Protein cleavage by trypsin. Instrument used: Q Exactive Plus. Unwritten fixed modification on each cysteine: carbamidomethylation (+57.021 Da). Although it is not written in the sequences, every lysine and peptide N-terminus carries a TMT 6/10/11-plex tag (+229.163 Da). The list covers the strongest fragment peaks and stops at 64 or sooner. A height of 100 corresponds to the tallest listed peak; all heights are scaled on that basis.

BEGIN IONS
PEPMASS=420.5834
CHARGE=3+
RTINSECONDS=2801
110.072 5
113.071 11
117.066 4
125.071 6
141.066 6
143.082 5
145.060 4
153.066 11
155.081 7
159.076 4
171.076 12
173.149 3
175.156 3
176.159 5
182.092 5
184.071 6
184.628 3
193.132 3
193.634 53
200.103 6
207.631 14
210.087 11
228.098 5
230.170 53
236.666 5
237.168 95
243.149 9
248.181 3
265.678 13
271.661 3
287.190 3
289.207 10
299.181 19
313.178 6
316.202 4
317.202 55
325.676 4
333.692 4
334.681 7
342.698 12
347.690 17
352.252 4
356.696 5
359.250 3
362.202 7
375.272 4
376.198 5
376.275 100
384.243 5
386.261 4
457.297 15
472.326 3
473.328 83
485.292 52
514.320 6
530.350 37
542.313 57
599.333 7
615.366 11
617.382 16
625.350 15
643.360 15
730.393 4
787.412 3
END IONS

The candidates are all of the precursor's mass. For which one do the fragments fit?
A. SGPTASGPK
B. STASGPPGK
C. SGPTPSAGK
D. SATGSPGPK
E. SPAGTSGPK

The answer is E.

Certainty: 99%
Fragment assignments: int SG-CO = 117.066, int GT-H2O = 141.066, int SG = 145.060, int GP = 155.081, int GT = 159.076, whole tag = 230.170, y2++ = 237.168, y3++ = 265.678, a1 = 289.207, b1 = 317.202, y1-NH3 = 359.250, y1 = 376.275, a2 = 386.261, a3 = 457.297, y2 = 473.328, b3 = 485.292, a4 = 514.320, y3 = 530.350, b4 = 542.313, a5 = 615.366, y4 = 617.382, b5-H2O = 625.350, b5 = 643.360, b6 = 730.393, b7 = 787.412